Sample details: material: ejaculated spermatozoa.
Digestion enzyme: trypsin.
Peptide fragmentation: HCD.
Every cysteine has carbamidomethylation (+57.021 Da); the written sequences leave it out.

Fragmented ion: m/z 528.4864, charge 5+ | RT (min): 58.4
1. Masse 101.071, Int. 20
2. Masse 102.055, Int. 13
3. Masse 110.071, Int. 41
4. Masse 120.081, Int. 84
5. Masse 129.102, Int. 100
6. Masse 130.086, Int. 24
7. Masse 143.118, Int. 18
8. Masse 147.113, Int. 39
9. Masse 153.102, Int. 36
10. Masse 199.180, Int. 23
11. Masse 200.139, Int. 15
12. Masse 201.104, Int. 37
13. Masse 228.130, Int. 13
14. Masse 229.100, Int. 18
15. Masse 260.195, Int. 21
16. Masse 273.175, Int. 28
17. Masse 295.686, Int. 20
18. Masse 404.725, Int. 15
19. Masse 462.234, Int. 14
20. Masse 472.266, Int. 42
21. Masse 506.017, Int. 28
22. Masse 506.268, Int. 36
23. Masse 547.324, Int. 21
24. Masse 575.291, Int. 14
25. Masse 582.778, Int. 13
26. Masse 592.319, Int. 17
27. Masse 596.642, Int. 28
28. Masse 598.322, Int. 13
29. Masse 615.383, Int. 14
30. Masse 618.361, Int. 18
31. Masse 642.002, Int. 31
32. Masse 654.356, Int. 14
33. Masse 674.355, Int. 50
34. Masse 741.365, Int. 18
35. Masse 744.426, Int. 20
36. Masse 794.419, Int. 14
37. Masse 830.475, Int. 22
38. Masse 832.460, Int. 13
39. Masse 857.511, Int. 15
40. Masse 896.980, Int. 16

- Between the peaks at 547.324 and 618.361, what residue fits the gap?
  Subtraction gives 71.037, which matches the residue mass of alanine (A) (71.037).

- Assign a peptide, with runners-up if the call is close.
  LKASFAPMEDKLNQAHLEVQQLK (prob. 99%)

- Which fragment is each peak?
  101.071 -> imm. Q, 102.055 -> imm. E, 110.071 -> imm. H, 120.081 -> imm. F, 129.102 -> y1-18, 130.086 -> y1-17, 147.113 -> y1, 200.139 -> internal KA, 201.104 -> internal PM-28, 229.100 -> internal PM, 260.195 -> y2, 547.324 -> b5, 598.322 -> y15^3, 615.383 -> y5, 618.361 -> b6, 642.002 -> y16^3, 654.356 -> y11^2, 674.355 -> y17^3, 744.426 -> y6, 832.460 -> y14^2, 857.511 -> y7, 896.980 -> y15^2

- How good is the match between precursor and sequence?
  Error +0.3 ppm vs. calculated m/z 528.4862.

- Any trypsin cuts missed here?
  Uncut after K2 and K11; total 2.

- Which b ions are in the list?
  b5 and b6.